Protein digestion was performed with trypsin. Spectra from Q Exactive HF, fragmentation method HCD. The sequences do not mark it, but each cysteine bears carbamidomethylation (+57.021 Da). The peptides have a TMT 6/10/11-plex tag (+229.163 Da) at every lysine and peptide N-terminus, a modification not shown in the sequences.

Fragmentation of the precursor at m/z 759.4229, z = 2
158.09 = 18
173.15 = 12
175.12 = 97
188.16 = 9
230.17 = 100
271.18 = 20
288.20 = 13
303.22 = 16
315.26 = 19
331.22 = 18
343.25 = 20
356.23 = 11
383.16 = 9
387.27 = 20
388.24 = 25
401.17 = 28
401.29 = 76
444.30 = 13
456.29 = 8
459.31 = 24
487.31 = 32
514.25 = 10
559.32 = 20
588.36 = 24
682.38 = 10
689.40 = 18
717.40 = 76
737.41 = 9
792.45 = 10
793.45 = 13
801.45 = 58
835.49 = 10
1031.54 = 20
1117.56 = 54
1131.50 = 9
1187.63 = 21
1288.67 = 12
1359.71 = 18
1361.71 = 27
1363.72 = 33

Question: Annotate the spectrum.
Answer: 175.12: y1 +R; 288.20: y2 +L; 401.29: y3 +I; 801.45: y7; 1031.54: y9 +TE; 1187.63: y11 +GV; 331.22: b1 +T; 388.24: b2 +G; 487.31: b3 +V; 588.36: b4 +T; 717.40: b5 +E; 1117.56: b9; 158.09: y1-NH3; 271.18: y2-NH3; 303.22: a1; 459.31: a3; 689.40: a5; 401.17: internal-PTSD; 514.25: internal-PTSDI; 230.17: tag ion

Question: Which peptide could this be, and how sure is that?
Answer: TGVTEPTSDILR
Match confidence: high, 99%

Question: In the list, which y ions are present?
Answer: y1, y2, y3, y7, y9 and y11.

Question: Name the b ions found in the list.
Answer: b1, b2, b3, b4, b5 and b9.

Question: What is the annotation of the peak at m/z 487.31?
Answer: The peak at m/z 487.31 comes from b3, that is, the first 3 residues (TGV), charge 1+.